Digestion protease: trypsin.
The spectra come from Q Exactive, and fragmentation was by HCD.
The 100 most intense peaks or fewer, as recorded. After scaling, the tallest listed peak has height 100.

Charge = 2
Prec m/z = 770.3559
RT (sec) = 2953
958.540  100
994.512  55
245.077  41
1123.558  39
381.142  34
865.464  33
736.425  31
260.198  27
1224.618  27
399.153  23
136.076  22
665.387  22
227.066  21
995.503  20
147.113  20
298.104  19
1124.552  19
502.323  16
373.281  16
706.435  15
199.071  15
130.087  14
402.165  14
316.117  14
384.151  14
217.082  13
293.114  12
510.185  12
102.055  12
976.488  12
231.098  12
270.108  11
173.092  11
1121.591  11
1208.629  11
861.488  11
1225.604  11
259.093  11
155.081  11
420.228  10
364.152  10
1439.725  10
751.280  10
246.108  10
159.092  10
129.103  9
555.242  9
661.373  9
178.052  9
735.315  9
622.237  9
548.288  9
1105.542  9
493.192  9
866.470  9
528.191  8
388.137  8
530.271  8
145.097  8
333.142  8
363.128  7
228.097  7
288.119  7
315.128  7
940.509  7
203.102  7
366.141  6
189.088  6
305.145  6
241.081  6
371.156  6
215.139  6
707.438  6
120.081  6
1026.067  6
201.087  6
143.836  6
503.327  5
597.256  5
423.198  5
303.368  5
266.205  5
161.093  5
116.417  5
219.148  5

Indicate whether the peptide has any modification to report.
Nope.

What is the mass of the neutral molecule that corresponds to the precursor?
1538.697 Da, found by subtracting 1.00728 from the m/z and multiplying the difference by 2.

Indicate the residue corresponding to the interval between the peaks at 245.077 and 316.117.
With a residue mass of 71.037, alanine (A) matches the gap of 71.040.

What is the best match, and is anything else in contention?
EDATEEEAYEILK (confidence 0.99)

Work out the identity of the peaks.
mz,ion
147.113,y1
260.198,y2
373.281,y3
502.323,y4
665.387,y5
736.425,y6
865.464,y7
994.512,y8
1123.558,y9
1224.618,y10
245.077,b2
316.117,b3
129.103,y1-H2O
130.087,y1-NH3
976.488,y8-H2O
1105.542,y9-H2O
227.066,b2-H2O
298.104,b3-H2O
399.153,b4-H2O
528.191,b5-H2O
102.055,a1
217.082,a2
288.119,a3
145.097,internal-AT-CO
155.081,internal-AT-H2O
173.092,internal-AT
201.087,internal-EA
203.102,internal-TE-CO
231.098,internal-TE
241.081,internal-EE-H2O
259.093,internal-EE
293.114,internal-YE
364.152,internal-EAY
388.137,internal-EEE
493.192,internal-EEAY
136.076,immonium Y
503.327,y4 isotope
866.470,y7 isotope
1124.552,y9 isotope

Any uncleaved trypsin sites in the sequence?
No site was missed.